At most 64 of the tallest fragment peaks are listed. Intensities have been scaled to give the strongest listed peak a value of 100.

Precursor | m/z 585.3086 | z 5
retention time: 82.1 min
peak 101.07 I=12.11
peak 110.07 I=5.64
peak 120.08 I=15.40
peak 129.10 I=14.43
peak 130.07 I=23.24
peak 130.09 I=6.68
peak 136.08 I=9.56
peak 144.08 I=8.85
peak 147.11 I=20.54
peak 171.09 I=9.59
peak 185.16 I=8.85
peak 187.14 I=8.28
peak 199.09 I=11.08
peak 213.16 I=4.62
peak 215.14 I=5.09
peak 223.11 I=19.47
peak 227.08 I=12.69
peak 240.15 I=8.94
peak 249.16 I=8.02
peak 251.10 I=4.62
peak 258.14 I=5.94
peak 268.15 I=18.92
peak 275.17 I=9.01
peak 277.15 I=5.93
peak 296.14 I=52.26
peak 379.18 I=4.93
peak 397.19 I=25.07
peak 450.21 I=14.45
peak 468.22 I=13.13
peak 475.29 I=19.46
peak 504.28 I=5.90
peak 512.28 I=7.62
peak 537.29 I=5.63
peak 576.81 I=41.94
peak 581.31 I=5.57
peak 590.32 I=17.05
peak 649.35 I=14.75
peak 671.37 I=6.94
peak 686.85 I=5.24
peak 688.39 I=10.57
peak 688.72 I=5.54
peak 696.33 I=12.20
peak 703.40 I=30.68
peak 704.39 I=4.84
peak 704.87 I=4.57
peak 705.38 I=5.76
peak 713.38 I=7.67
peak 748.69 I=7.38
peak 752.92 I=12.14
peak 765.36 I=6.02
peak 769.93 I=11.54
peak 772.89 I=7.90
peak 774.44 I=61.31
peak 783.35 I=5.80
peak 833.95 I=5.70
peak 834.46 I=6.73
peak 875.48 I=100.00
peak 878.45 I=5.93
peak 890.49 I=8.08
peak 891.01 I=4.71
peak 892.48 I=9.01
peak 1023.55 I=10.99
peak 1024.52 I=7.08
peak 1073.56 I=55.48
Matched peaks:
* 101.07 = imm(Q)
* 110.07 = imm(H)
* 129.10 = y1-H2O+
* 130.09 = y1-NH3+
* 147.11 = y1+
* 187.14 = a2+
* 215.14 = b2+
* 649.35 = y11++
* 704.39 = y12-H2O++
* 704.87 = y12-NH3++
* 713.38 = y12++
* 769.93 = y13++
* 833.95 = y14++
* 834.46 = y14++ M+1
* 890.49 = y15++
Proposed sequence: TLQWDTDPSVLQLQSDSELGRRLHK 90%
Modifications: none; Calculated monoisotopic mass: 2921.4995 Da; Precursor error: +2.4 ppm; Matched intensity: 15%; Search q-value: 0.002; Source protein: Cytoplasmic dynein 1 intermediate chain 1 (Dync1i1, O88485); Residues: 106-130; Species: Mus musculus

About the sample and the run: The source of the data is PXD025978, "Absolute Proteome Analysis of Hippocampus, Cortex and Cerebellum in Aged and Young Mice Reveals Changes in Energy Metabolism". Source organism: Mus musculus. Sample details: strain: C57BL/10J; extract: SDS lysate, MED FASP LysC and trypsin digest. Proteolytic enzyme: trypsin. MS2 spectra: HCD, acquired on Q Exactive HF.